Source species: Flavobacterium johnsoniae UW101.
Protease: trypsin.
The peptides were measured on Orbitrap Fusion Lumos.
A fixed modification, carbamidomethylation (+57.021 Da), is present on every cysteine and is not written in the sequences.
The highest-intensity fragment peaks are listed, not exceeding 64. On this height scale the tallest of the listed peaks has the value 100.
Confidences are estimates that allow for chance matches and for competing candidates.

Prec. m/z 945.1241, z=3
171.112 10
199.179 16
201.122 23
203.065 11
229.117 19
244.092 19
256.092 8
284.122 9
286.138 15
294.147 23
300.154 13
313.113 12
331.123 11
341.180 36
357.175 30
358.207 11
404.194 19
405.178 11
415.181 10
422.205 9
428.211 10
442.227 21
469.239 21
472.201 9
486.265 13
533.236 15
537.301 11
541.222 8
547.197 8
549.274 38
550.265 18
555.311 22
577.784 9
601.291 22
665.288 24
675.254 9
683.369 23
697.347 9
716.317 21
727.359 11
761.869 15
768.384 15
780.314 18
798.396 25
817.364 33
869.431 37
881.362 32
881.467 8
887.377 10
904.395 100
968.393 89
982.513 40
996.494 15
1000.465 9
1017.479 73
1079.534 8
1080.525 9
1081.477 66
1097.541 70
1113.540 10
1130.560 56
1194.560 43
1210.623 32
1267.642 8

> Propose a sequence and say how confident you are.
- TPDKIQDAIDLGADSVIISTDDQQM(+15.99)K	99%

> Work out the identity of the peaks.
294.147  y2
422.205  y3
550.265  y4
665.288  y5
780.314  y6
881.362  y7
968.393  y8
1081.477  y9
1194.560  y10
442.227  b4
555.311  b5
683.369  b6
798.396  b7
869.431  b8
982.513  b9
1097.541  b10
549.274  b10(2+)
1210.623  b11
1267.642  b12
727.359  b14(2+)
358.207  y3-CH4SO
404.194  y3-H2O
405.178  y3-NH3
486.265  y4-CH4SO
533.236  y4-NH3
601.291  y5-CH4SO
716.317  y6-CH4SO
817.364  y7-CH4SO
904.395  y8-CH4SO
1017.479  y9-CH4SO
1130.560  y10-CH4SO
537.301  b5-H2O
1079.534  b10-H2O
1080.525  b10-NH3
761.869  b15-H2O(2+)
171.112  a2
286.138  a3
201.122  int IS
203.065  int DS
229.117  int ID
244.092  int QD
300.154  int DAI
331.123  int GADS
341.180  int PDK
357.175  int IQD
415.181  int DAID
428.211  int IQDA
697.347  int PDKIQD

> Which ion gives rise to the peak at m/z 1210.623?
You are looking at b11 at m/z 1210.623, which corresponds to the first 11 residues (TPDKIQDAIDL), charge 1+.

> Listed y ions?
y2, y3, y4, y5, y6, y7, y8, y9 and y10.

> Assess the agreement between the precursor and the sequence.
The computed m/z is 945.1306; the error is therefore -6.8 ppm.

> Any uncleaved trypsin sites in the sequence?
1 found, after K4.